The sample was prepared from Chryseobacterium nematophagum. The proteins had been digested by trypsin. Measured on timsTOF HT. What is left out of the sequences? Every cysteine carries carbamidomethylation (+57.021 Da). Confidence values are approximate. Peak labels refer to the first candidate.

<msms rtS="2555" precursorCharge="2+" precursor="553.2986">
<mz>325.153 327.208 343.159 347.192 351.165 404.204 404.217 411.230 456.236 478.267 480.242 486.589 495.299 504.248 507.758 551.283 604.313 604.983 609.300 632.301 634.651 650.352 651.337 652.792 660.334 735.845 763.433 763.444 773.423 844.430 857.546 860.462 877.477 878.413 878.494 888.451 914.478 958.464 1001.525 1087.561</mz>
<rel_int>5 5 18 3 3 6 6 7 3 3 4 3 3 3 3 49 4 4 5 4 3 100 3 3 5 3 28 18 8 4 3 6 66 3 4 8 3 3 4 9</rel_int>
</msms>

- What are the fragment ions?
  325.153 is b3-H2O | 343.159 is b3 | 347.192 is y3 | 404.217 is y4 | 551.283 is y5 | 650.352 is y6 | 763.433 is y7 | 860.462 is y8-NH3 | 877.477 is y8 | 888.451 is b8

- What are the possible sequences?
  DINIVFGEAK
Reliability: near certain
Other possibilities: none found

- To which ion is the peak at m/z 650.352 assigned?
  m/z 650.352 = y6; the last 6 residues (VFGEAK), charge 1+.

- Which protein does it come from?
  3-oxoacyl-[acyl-carrier-protein] synthase 2 (fabF, A0A3M7TBL0), residues 377 to 386.

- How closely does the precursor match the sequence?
  m/z calculated: 553.2980. Resulting error: +1.0 ppm.

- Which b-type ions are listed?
  b3 and b8.